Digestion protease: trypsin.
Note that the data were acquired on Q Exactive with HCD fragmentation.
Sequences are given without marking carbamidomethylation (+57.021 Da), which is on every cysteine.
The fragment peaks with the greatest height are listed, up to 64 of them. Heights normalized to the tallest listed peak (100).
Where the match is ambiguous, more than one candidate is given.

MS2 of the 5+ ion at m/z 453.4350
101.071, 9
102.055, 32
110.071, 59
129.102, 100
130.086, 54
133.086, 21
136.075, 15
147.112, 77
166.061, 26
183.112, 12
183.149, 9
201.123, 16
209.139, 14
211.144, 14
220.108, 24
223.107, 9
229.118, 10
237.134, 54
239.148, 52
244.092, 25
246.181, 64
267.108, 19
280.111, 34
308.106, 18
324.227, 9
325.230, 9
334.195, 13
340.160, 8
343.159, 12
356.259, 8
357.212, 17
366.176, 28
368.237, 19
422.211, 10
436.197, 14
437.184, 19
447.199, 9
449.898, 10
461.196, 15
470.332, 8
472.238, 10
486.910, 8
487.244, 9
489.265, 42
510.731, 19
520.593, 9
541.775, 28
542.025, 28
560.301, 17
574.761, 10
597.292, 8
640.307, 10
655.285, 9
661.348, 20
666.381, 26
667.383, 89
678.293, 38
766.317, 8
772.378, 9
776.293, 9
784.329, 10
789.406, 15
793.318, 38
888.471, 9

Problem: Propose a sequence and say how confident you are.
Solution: VHEMEKEHLNKVQTANEVK
Match probability: 99%

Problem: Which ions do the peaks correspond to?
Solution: 129.102 y1-H2O; 147.112 y1; 246.181 y2; 110.071 Imm-H; 130.086 y1-NH3; 237.134 b2; 489.265 y4; 102.055 Imm-E; 366.176 b3; 661.348 y6; 510.731 b8++; 357.212 y3-H2O; 560.301 y5; 789.406 y7; 209.139 a2; 343.159 int. NEV; 472.238 y4-NH3; 772.378 y7-NH3; 101.071 Imm-Q; 888.471 y8

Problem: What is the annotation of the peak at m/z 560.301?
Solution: The identity of the m/z 560.301 peak is y5: the last 5 residues (ANEVK), charge 1+.

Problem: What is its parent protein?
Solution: Kinesin-1 heavy chain (KIF5B, P33176), residues 680 to 698.

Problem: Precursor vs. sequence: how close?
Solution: The m/z should be 453.4358 in theory, so the error is -1.8 ppm.

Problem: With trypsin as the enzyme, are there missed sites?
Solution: 2, C-terminal to K6 and K11.